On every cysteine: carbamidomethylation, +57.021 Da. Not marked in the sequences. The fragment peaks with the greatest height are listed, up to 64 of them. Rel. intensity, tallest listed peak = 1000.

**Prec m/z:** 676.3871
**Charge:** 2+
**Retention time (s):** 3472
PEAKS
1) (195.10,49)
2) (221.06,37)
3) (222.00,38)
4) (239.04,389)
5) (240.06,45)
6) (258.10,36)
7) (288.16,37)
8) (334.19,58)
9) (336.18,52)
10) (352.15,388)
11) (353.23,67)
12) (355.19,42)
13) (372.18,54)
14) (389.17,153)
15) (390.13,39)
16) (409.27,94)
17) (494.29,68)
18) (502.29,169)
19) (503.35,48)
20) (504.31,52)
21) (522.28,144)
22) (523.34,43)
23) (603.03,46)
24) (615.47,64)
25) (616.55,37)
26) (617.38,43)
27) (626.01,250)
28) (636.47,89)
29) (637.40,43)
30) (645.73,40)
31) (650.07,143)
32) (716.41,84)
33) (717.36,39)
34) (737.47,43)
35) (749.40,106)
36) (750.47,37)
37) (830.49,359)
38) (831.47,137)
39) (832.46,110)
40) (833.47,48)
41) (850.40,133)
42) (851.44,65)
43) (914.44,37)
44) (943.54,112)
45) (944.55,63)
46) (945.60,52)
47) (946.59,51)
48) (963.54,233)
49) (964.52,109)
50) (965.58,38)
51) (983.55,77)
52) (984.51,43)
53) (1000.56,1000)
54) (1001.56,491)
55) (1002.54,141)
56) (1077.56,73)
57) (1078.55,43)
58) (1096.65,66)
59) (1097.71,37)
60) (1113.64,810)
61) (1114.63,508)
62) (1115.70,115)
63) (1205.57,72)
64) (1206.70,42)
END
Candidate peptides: {"THIGINTIINQK": 0.99}
Modified residues: none
Molecular formula: C59H102N18O18
Calculated mass: 1350.7619 Da
Precursor error: -1.7 ppm
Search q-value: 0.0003
Precursor neutral mass: 1350.760 Da
Peaks accounted for:
221.06,b2-H2O
239.04,b2
258.10,y2-NH3
334.19,b3-H2O
352.15,b3
353.23,b3+i
372.18,y3-NH3
389.17,y3
390.13,y3+i
409.27,b4
494.29,a5
502.29,y4
503.35,y4+i
504.31,b5-H2O
522.28,b5
523.34,b5+i
615.47,y5
626.01,y11^2
636.47,b6
637.40,b6+i
716.41,y6
717.36,y6+i
737.47,b7
830.49,y7
831.47,y7+i
850.40,b8
851.44,b8+i
943.54,y8
944.55,y8+i
963.54,b9
964.52,b9+i
983.55,y9-NH3
984.51,y9-NH3+i
1000.56,y9
1001.56,y9+i
1077.56,b10
1078.55,b10+i
1096.65,y10-NH3
1097.71,y10-NH3+i
1113.64,y10
1114.63,y10+i
1205.57,b11
1206.70,b11+i

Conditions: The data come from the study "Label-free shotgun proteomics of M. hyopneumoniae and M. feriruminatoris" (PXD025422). Species in the dataset: Mesomycoplasma hyopneumoniae 232 and Mycoplasma feriruminatoris. Proteins were cut into peptides with trypsin. Fragmentation was carried out by CID, with LTQ Orbitrap Velos as the instrument. Fragment masses are of low resolution, good to about 0.5 m/z.